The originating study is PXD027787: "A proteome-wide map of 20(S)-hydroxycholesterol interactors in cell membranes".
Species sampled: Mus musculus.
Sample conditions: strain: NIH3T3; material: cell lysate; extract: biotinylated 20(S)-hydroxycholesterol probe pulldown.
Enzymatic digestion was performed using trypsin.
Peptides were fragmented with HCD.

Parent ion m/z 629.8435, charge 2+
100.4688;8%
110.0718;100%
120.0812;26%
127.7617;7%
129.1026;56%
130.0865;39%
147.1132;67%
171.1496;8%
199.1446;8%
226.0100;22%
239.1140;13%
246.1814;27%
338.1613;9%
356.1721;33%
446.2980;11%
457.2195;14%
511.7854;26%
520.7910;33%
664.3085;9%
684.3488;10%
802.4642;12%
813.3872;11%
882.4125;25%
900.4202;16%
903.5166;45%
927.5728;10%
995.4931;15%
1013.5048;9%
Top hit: FAHTNIESLVK
Conf.: 99%
Modifications: none | Molecular formula: C57H91N15O17 | Intensity explained: 89% | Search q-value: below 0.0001 | Protein: Protein disulfide-isomerase A3 (Pdia3, P27773) | Measured neutral mass: 1257.672 Da | Residues whose order the peaks leave open: F1-A2, N5-I6
Peak labels: immonium H at 110.07 | immonium F at 120.08 | y1-18 at 129.10 | y1-17 at 130.09 | y1 at 147.11 | int. HT at 239.11 | y2 at 246.18 | b3-18 at 338.16 | b3 at 356.17 | y4 at 446.30 | b4 at 457.22 | y9-18(2+) at 511.79 | y9(2+) at 520.79 | b6 at 684.35 | y7 at 802.46 | b7 at 813.39 | b8-18 at 882.41 | b8 at 900.42 | y8 at 903.52 | b9-18 at 995.49 | b9 at 1013.50